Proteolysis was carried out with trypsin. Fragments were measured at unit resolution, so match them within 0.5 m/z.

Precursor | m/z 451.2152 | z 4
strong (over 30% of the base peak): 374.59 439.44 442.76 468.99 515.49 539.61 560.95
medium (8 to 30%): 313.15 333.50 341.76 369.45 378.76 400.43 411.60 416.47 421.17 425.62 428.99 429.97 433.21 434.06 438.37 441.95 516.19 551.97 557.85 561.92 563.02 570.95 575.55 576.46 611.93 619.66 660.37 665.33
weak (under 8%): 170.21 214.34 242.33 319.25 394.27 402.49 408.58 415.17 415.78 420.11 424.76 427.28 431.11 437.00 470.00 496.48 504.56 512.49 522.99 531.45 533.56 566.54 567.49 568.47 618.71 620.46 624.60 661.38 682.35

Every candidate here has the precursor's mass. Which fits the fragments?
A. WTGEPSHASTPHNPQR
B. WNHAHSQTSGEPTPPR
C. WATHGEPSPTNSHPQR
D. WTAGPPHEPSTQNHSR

C - WATHGEPSPTNSHPQR.

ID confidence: firm
Peak assignments:
400.43	y3
468.99	y8 2+
512.49	y9 2+
560.95	y10 2+
374.59	y10 3+
539.61	y15 3+
682.35	b6
341.76	b6 2+
434.06	b8 2+
313.15	y8 3+ or y5 2+